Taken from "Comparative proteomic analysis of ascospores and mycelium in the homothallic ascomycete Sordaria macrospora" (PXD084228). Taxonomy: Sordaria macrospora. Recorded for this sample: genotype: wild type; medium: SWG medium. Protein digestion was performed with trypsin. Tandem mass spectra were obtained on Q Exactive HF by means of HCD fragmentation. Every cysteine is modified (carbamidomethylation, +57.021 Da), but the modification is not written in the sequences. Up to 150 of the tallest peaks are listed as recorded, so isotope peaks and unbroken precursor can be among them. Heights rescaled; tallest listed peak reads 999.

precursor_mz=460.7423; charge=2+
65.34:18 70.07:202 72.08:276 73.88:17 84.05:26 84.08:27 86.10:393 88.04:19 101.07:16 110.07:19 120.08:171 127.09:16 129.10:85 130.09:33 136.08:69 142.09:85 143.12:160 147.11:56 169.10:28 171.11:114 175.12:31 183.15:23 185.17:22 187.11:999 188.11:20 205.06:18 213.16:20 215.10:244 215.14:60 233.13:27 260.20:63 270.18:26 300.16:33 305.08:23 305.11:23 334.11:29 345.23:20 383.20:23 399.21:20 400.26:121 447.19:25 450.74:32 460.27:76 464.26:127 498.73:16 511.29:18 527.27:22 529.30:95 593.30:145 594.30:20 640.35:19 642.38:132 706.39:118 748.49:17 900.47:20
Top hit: DVLEGM(+15.99)IK, 99%
Modified residues: oxidation on M6
Elemental formula: C39H69N9O14S
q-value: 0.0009
From protein: 2-methylcitrate dehydratase (SMACR_01359, A0A8S8ZW27)
Protein positions: 216-223
Precursor neutral mass: 919.470 Da
Assigned peaks:
m/z 72.08: imm(V)
m/z 84.05: imm(E-H2O)
m/z 84.08: imm(K-NH3)
m/z 86.10: imm(L/I)
m/z 88.04: a(1)
m/z 129.10: y(1)-H2O
m/z 130.09: y(1)-NH3
m/z 147.11: y(1)
m/z 185.17: internal VL-CO
m/z 187.11: a(2)
m/z 188.11: a(2) M+1
m/z 205.06: internal GM(+15.99)
m/z 213.16: internal VL
m/z 215.10: b(2)
m/z 260.20: y(2)
m/z 300.16: internal LEG
m/z 334.11: internal EGM(+15.99)
m/z 400.26: y(4)-CH4SO
m/z 447.19: internal LEGM(+15.99)
m/z 464.26: y(4)
m/z 529.30: y(5)-CH4SO
m/z 593.30: y(5)
m/z 594.30: y(5) M+1
m/z 706.39: y(6)
Likely also present: AVVLPPYLQHSR [z=3] - b(2) 171.11, y(1) 175.12, b(3) 270.18, y(3) 399.21, y(4) 527.27, y(5) 640.35, y(7) 900.47